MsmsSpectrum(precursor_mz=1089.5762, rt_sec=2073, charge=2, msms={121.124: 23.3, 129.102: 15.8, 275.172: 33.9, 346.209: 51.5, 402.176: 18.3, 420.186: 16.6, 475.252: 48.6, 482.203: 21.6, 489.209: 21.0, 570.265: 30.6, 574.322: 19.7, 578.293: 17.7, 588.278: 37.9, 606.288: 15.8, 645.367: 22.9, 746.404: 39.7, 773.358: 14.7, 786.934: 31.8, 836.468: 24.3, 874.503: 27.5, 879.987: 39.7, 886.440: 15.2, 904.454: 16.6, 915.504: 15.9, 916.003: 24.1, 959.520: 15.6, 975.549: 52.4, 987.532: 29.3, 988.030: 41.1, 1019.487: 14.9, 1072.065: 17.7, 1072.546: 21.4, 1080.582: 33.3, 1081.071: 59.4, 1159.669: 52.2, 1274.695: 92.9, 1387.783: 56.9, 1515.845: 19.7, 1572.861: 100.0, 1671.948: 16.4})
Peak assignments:
* 275.17 = y3
* 346.21 = y4
* 475.25 = y5
* 574.32 = y6
* 746.40 = y8
* 874.50 = y9
* 975.55 = y10
* 1159.67 = y12
* 1274.70 = y13
* 1387.78 = y14
* 1515.85 = y15
* 1572.86 = y16
* 786.93 = y16 2+
* 836.47 = y17 2+
* 879.99 = y18 2+
* 915.50 = y19 2+
* 987.53 = y21 2+
* 420.19 = b5
* 606.29 = b7
* 904.45 = b10
* 1019.49 = b11
* 129.10 = y1-H2O
* 402.18 = b5-H2O
* 489.21 = b6-H2O
* 588.28 = b7-H2O
* 773.36 = b9-H2O
* 886.44 = b10-H2O
* 578.29 = a7
* 1081.07 = prec-NH3 2+
* 916.00 = y19 2+ iso1
* 988.03 = y21 2+ iso1
Best match: GFGSASVGQIDALTKTAVEAGAK (confident)
Mods: none
Chemical formula: C94H156N26O33
Monoisotopic mass: 2177.1328 Da
Intensity explained: 84%
Backbone bonds with an ion: 16 of 22
Protein match: Aspartate--tRNA(Asp/Asn) ligase (aspS, B2UKU7)
Species: Akkermansia muciniphila
Order taken from the database: G1-F2, G3-S4, A12-L13, T16-A17, G21-K23

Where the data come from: The specimen is from Akkermansia muciniphila ATCC BAA-835. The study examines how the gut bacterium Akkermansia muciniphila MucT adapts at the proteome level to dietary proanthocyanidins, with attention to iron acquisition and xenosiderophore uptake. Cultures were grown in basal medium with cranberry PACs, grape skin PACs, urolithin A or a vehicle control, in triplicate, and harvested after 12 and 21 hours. Recorded for this sample: strain: MucT (ATCC BAA-835); material: cells; medium: basal medium; treatment: vehicle control; time: 12 h. The protease here was trypsin. MS2 spectra: HCD, acquired on Orbitrap Exploris 480.